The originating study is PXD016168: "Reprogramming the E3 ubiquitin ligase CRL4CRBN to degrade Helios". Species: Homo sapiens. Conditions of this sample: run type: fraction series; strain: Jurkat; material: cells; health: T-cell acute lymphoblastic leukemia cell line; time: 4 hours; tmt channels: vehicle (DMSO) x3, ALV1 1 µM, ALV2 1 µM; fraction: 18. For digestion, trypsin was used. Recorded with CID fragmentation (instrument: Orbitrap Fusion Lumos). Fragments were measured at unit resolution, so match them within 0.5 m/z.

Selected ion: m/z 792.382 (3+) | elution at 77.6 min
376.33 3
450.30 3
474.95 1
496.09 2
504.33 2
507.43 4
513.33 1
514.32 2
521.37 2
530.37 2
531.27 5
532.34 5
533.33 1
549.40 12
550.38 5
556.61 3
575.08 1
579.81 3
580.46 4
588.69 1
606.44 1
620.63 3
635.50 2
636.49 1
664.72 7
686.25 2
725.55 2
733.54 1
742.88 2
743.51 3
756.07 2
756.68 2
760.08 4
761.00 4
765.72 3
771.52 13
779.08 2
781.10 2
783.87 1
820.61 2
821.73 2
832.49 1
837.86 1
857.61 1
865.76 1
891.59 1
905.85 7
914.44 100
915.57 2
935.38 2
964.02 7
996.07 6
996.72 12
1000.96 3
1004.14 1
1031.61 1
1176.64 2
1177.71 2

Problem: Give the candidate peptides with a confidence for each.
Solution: TSNFVPSSANMQYQGQQMK[+229.1629] (prob. 0.99)

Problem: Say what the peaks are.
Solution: y1+ at 376.33; b4+ at 450.30; y2+ at 507.43; b5-H2O+ at 531.27; b5+ at 549.40; b5+ M+1 at 550.38; y8++ at 620.63; y3+ at 635.50; y3+ M+1 at 636.49; y14++ at 914.44

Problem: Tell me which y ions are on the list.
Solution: y1, y2, y3, y8 and y14.

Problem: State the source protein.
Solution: RNA-binding protein 33 (RBM33, Q96EV2), residues 890 to 908.

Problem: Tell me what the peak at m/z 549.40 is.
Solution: Assignment for m/z 549.40: b5+, i.e. the first 5 residues (TSNFV), charge 1+.